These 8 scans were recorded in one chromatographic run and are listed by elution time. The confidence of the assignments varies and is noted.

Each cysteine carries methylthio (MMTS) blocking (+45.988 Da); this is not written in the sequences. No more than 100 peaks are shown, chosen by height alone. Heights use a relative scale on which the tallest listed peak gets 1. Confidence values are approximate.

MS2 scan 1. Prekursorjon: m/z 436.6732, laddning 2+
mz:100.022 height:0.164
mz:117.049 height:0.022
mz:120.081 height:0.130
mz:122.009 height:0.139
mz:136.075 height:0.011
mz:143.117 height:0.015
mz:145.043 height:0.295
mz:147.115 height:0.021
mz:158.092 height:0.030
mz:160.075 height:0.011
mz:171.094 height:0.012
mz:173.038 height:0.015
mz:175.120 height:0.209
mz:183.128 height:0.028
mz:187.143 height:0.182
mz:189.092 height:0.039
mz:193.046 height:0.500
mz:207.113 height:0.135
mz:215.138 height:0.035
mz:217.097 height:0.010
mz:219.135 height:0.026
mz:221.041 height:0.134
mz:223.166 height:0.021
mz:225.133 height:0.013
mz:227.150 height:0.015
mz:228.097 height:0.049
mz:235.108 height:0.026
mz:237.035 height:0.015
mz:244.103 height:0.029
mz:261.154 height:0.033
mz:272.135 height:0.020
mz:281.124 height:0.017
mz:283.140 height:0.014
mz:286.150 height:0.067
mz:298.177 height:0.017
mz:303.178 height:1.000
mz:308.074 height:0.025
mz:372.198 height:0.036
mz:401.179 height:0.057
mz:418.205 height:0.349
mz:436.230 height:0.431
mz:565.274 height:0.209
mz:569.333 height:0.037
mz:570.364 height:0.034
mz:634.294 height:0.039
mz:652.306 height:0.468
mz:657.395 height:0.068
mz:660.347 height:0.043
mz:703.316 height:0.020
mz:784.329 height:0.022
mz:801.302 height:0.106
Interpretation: ACSFN(deam)QR
Confidence in the match: 0.99
Chemical formula: C34H53N11O12S2
Peak identities:
- 120.081: imm F
- 158.092: y1-NH3
- 175.120: y1
- 193.046: a2
- 207.113: internal SF-CO
- 217.097: internal SF-H2O
- 221.041: b2
- 235.108: internal SF
- 237.035: internal CS
- 283.140: y4 2+
- 286.150: y2-NH3
- 303.178: y2
- 308.074: b3
- 401.179: y3-NH3
- 418.205: y3
- 565.274: y4
- 634.294: y5-H2O
- 652.306: y5
- 801.302: y6

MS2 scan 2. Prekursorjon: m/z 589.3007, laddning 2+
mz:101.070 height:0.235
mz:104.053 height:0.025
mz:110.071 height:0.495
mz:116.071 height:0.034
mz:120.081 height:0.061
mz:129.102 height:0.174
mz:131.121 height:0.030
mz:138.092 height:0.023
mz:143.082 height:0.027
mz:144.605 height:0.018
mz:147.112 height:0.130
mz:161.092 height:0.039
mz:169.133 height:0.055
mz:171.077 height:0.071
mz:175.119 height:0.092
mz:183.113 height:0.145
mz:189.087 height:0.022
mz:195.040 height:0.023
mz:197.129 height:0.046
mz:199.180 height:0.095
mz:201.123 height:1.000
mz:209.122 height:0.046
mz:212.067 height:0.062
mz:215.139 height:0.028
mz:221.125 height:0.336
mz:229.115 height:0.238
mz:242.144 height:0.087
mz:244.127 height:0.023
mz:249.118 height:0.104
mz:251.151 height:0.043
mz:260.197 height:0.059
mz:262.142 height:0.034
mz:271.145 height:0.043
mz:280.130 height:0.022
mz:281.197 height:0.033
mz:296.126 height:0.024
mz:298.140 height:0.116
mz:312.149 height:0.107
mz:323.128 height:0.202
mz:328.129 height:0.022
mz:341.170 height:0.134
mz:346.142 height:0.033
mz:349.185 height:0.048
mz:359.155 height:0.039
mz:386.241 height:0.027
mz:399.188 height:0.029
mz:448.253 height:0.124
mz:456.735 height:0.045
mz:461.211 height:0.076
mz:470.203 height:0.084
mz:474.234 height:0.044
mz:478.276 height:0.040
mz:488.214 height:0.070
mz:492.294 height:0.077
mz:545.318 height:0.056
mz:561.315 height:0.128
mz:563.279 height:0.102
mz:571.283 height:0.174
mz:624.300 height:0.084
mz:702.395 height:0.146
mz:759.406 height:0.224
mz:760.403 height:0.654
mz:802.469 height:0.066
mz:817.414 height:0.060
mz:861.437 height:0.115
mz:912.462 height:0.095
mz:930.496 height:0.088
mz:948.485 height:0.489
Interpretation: DISTPVDVSSR selected as M+2
Confidence in the match: 0.99
Chemical formula: C48H82N14O20
Peak identities:
- 175.119: y1
- 201.123: a2
- 229.115: b2
- 298.140: b3-H2O
- 349.185: y3
- 399.188: b4-H2O
- 448.253: y4
- 474.234: y9 2+
- 563.279: y5
- 759.406: y7
- 760.403: y7 isotope

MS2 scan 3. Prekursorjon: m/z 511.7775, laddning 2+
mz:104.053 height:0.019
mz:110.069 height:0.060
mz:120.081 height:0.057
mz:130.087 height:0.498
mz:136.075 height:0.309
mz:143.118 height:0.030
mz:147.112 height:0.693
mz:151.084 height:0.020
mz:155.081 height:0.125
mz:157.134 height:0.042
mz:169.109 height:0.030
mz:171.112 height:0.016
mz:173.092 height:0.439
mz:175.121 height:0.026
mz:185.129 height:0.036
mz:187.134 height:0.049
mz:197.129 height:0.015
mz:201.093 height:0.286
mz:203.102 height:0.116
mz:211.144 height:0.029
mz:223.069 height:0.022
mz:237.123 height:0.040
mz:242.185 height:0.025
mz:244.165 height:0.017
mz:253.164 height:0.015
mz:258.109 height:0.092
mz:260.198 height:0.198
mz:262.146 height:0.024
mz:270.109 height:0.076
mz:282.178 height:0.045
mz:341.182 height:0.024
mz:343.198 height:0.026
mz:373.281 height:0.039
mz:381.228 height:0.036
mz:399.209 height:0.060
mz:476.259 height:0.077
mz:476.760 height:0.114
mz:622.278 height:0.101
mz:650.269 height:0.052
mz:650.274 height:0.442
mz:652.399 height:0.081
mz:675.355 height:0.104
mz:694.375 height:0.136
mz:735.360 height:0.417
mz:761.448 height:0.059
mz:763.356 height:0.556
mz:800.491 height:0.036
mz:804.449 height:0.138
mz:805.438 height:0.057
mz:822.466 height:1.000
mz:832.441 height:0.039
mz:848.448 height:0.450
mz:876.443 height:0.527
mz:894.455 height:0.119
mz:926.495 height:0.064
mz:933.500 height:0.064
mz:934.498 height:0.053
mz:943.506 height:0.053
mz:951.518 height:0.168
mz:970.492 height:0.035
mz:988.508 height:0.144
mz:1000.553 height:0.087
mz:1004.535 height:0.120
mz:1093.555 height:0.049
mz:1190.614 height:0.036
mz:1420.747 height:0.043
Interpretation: AEGLQEILK and a sodium ion in place of a proton (+21.982 Da), position not fixed by the fragments
Confidence in the match: 0.90
Peak identities:
- 130.087: y1-NH3
- 143.118: internal GL-CO
- 147.112: y1
- 171.112: internal GL
- 173.092: a2
- 242.185: y2-H2O
- 258.109: b3
- 260.198: y2
- 373.281: y3
- 476.259: y8 2+
- 622.278: a6
- 650.274: b6
- 735.360: a7
- 763.356: b7
- 804.449: y7-H2O
- 805.438: y7-NH3
- 822.466: y7
- 848.448: a8
- 876.443: b8
- 933.500: y8-H2O
- 934.498: y8-H2O isotope
- 951.518: y8

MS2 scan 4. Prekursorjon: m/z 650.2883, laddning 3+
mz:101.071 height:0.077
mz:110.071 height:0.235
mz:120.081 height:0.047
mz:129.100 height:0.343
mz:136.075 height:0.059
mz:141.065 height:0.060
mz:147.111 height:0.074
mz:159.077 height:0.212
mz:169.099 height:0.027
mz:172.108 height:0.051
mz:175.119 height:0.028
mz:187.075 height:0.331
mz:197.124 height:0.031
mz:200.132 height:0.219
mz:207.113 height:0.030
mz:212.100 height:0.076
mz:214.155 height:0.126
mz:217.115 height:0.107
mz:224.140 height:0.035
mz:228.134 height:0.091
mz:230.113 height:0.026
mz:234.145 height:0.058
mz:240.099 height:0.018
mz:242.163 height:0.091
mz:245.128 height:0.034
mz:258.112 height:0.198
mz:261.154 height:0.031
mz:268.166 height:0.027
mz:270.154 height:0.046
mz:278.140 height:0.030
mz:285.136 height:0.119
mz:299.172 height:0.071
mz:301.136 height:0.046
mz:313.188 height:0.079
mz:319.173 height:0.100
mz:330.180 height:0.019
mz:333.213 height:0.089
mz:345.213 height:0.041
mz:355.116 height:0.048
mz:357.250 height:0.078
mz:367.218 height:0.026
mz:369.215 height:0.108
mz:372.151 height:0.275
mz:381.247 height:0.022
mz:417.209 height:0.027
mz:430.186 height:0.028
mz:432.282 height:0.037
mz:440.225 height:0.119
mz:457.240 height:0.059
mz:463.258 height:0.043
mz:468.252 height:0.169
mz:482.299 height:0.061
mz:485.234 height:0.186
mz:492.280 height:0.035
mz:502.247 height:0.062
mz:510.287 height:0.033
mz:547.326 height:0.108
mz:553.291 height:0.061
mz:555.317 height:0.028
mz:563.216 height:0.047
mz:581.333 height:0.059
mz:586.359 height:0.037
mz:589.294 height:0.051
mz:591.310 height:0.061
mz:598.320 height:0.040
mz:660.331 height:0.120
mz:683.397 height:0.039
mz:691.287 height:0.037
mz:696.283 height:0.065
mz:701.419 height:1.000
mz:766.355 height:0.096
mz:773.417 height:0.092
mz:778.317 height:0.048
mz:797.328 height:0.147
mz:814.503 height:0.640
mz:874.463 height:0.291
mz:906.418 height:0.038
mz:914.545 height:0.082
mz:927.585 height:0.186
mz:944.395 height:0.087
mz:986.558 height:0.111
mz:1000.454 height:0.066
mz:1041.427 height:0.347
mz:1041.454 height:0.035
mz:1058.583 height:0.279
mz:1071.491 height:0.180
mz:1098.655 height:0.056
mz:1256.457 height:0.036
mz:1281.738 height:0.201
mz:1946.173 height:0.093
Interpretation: HFYDQSKPFTCLDGSR selected as M+2
Confidence in the match: 0.90
Chemical formula: C85H123N23O26S2
Peak identities:
- 101.071: imm Q
- 110.071: imm H
- 120.081: imm F
- 136.075: imm Y
- 175.119: y1
- 245.128: y2-NH3
- 285.136: b2
- 319.173: y3
- 430.186: b3-H2O
- 563.216: b4
- 691.287: b5
- 696.283: y6
- 778.317: b6
- 797.328: y7
- 906.418: b7
- 944.395: y8
- 1041.454: y9

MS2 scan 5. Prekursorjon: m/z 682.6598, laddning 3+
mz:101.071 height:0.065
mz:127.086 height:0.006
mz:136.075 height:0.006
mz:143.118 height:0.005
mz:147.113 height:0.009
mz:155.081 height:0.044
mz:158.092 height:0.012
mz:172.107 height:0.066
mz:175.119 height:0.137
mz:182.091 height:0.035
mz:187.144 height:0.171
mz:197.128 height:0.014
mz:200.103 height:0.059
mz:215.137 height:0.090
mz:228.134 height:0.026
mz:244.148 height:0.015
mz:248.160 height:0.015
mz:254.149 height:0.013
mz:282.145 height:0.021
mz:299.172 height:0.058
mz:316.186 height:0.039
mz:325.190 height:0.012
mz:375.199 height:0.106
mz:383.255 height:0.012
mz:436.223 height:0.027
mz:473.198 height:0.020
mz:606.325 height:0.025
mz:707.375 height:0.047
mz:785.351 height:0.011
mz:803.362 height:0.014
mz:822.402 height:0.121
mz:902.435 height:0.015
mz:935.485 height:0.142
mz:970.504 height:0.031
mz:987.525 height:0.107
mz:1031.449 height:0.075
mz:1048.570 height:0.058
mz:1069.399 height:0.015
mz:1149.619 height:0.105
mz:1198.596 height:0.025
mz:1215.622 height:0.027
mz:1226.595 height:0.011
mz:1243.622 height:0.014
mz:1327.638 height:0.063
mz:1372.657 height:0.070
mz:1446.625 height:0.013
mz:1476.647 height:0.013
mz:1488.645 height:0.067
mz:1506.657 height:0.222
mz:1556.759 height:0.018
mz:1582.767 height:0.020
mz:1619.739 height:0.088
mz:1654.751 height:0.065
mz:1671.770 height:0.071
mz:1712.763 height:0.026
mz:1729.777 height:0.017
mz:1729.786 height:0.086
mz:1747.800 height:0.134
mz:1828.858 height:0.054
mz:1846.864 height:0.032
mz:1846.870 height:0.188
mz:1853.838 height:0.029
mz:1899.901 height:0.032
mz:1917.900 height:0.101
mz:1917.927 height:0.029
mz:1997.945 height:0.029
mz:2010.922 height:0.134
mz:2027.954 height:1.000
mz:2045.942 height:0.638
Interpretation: not identified

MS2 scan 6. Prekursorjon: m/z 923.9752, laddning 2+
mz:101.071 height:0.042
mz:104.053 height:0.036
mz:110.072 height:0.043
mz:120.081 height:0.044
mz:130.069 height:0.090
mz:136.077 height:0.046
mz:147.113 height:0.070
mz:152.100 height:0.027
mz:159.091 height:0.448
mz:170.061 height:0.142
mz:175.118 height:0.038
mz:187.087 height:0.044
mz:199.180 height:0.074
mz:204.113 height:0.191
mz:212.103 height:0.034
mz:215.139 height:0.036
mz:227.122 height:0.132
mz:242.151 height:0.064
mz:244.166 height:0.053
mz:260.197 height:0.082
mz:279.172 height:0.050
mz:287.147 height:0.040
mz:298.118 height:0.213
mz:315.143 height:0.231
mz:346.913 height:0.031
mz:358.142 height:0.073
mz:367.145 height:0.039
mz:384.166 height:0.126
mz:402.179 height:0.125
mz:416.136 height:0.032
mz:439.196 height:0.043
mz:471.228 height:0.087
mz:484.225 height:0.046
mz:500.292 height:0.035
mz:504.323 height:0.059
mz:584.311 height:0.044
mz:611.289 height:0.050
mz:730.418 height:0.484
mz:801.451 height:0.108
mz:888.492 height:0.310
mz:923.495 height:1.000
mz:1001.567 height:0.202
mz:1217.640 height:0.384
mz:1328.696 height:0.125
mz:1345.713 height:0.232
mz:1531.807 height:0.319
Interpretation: WQSVQSEISAPEMILK selected as M+1
Confidence in the match: 0.99
Chemical formula: C82H132N20O26S
Peak identities:
- 101.071: imm Q
- 104.053: imm M
- 147.113: y1
- 159.091: imm W
- 260.197: y2
- 287.147: a2
- 298.118: b2-NH3
- 315.143: b2
- 358.142: internal PEM
- 384.166: b3-H2O
- 402.179: b3
- 471.228: internal PEMI
- 484.225: b4-NH3
- 504.323: y4
- 584.311: internal PEMIL
- 611.289: b5-H2O
- 730.418: y6
- 801.451: y7
- 888.492: y8
- 1001.567: y9
- 1217.640: y11
- 1328.696: y12-NH3
- 1345.713: y12
- 1531.807: y14

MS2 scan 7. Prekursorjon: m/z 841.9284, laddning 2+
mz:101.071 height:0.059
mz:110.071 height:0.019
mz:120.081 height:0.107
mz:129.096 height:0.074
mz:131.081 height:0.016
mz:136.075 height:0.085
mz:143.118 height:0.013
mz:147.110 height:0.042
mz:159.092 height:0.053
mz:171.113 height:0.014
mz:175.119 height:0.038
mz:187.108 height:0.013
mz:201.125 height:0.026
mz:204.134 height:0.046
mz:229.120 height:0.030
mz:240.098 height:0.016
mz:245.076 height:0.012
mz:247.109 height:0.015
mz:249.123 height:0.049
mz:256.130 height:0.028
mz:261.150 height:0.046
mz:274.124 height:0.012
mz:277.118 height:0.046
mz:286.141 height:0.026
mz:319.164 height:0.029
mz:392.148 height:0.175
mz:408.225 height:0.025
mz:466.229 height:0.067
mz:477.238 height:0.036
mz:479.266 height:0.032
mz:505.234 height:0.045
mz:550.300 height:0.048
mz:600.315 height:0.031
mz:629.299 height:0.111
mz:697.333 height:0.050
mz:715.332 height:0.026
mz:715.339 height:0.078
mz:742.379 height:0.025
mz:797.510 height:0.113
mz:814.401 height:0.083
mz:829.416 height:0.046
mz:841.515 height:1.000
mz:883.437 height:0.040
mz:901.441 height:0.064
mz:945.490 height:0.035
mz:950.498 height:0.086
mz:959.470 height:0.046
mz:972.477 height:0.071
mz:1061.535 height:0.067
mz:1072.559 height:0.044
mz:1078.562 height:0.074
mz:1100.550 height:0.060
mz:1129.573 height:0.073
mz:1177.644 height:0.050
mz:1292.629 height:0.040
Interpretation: FEDLVQSVDVAAFNK selected as M+1
Confidence in the match: 0.99
Chemical formula: C76H116N18O25
Peak identities:
- 101.071: imm Q
- 120.081: imm F
- 147.110: y1
- 249.123: a2
- 277.118: b2
- 286.141: internal DVA
- 392.148: b3
- 408.225: y3
- 477.238: a4
- 479.266: y4
- 505.234: b4
- 550.300: y5
- 715.332: b6-NH3
- 901.441: b8-NH3
- 950.498: y9
- 1061.535: y10-NH3
- 1078.562: y10
- 1177.644: y11

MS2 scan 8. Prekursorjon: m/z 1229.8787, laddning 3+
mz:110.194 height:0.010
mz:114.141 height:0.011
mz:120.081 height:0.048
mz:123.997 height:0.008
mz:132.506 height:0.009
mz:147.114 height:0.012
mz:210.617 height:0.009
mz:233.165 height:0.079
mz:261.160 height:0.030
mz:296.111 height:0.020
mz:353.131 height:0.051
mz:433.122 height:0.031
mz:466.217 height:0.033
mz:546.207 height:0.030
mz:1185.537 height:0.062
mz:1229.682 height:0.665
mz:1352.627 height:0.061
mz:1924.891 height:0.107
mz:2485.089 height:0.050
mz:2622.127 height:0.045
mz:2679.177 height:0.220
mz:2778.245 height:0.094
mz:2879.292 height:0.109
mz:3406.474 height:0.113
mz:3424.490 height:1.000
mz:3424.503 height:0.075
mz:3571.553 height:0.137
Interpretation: IFPGCELTVGHDTNDDGRFPDSETAGAIQELGCK selected as M+3
Confidence in the match: 0.90
Chemical formula: C154H238N42O55S4
Peak identities:
- 120.081: imm F
- 147.114: y1
- 233.165: a2
- 261.160: b2
- 296.111: y2
- 353.131: y3
- 433.122: internal PGCE
- 466.217: y4
- 546.207: internal PGCEL
- 1185.537: y22 2+
- 1352.627: y13
- 1924.891: y18
- 2485.089: y23
- 2622.127: y24
- 2679.177: y25
- 2778.245: y26
- 2879.292: y27
- 3406.474: y32-H2O
- 3424.490: y32
- 3571.553: y33

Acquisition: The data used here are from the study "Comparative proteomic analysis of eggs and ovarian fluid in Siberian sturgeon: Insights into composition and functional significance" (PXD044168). The biological material was derived from Acipenser baerii. Digestion of the proteins employed trypsin. Instrument of acquisition: Orbitrap Exploris 480.